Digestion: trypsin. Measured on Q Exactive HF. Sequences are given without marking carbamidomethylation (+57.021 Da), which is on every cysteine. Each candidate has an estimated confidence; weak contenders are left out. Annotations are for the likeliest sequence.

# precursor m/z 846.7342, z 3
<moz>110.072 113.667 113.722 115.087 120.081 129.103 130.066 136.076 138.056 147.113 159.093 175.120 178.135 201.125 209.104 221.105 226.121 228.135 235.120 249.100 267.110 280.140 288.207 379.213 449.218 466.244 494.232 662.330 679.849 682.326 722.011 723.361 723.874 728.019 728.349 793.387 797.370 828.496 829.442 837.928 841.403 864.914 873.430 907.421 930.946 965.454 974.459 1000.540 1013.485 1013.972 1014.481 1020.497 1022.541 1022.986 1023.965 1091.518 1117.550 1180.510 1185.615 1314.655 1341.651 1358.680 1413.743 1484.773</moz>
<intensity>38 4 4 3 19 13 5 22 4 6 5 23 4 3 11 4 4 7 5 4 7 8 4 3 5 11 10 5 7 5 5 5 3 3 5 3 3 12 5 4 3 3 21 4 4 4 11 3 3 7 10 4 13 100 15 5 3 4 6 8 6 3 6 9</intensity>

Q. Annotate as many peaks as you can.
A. H immonium at 110.072; F immonium at 120.081; Y immonium at 136.076; W immonium at 159.093; y1 at 175.120; LS internal at 201.125; PQ internal at 226.121; b2 at 228.135; HP internal at 235.120; EH-H2O internal at 249.100; EH internal at 267.110; EYR internal at 449.218; a4 at 466.244; b4 at 494.232; y10++ at 679.849; y11++ at 723.361; y13-NH3++ at 864.914; y13++ at 873.430; y14++ at 930.946; y15-H2O++ at 965.454; y15++ at 974.459; y16-H2O++ at 1013.972; y16-NH3++ at 1014.481; y7 at 1020.497; y16++ at 1022.986; y17++ at 1091.518; b10 at 1180.510; y10-NH3 at 1341.651; y10 at 1358.680

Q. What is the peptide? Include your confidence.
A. LNEHPSN(deam)NWSPQLSYFEYRR
Match confidence: very strong

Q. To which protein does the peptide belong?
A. Laminin subunit gamma-2 (LAMC2, Q13753), residues 319 to 338.

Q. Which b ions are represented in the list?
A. b2, b4 and b10.